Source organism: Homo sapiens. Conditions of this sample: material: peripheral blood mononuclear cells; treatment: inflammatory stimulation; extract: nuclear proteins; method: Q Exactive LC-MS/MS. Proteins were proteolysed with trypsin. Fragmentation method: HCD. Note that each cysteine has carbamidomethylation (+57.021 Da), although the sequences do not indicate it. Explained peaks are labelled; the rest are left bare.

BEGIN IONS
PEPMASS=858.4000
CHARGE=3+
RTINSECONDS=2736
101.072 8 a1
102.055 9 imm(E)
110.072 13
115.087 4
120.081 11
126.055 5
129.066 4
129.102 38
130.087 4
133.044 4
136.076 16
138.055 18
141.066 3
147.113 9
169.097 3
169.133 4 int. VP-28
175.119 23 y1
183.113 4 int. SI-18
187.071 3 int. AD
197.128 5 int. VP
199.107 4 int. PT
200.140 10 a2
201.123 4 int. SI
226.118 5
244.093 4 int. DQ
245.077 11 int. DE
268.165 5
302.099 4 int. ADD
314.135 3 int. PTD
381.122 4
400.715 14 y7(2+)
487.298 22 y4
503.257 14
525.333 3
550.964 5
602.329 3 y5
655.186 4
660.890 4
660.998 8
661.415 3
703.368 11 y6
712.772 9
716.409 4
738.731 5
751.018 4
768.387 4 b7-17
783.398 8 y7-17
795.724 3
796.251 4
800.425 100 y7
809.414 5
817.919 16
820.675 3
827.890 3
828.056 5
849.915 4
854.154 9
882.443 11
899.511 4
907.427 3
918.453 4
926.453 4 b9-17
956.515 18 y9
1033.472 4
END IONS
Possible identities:
#1 QVNKSIDGTADDEDEGVPTDQAIR | 0.90
Precursor mass error: -4.2 ppm; From protein: Sister chromatid cohesion protein PDS5 homolog B (PDS5B, Q9NTI5); Organism: Homo sapiens; Neutral mass: 2572.178 Da